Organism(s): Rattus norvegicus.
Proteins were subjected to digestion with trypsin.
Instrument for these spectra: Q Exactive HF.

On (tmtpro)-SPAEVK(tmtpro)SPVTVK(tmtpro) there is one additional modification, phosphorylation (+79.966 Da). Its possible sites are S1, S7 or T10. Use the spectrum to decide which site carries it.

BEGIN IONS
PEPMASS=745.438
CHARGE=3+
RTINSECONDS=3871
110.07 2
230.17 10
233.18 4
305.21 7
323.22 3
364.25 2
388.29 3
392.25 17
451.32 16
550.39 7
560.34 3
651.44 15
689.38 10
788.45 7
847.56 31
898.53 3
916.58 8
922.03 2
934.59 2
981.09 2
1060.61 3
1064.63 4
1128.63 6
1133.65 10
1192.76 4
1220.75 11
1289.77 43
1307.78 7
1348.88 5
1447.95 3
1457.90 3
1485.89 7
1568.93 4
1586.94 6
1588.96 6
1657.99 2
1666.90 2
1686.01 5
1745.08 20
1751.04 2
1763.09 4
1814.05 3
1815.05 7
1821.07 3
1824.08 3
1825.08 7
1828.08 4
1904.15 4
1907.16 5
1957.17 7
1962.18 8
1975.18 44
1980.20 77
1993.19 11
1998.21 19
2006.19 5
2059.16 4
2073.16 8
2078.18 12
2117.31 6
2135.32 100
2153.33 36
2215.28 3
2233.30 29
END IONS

Ion(s) y3 at 651.44 and y5 at 847.56: match for S7, no match for T10. The site that agrees with b1 at 392.25, b4 at 689.38 and b6 at 1220.75 is S7 and not S1. S7 is the modified position, so the peptide reads (tmtpro)-SPAEVK(tmtpro)S(ph)PVTVK(tmtpro).

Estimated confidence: 99%
Labelled peaks: b7-H3PO4 = 1289.77, y5 = 847.56, y11-H3PO4 = 1745.08, b1 = 392.25, y1 = 451.32, y3 = 651.44, b6 = 1220.75, b4 = 689.38, y6-H3PO4 = 916.58, b9-H3PO4 = 1485.89, y2 = 550.39, b5 = 788.45, intact tag = 305.21, b10-H3PO4 = 1586.94, y7-H3PO4 = 1348.88, b11-H3PO4 = 1686.01, a6 = 1192.76, y8-H3PO4 = 1447.95, b3 = 560.34, a1 = 364.25, b10-H2O = 1666.90, y11++ = 922.03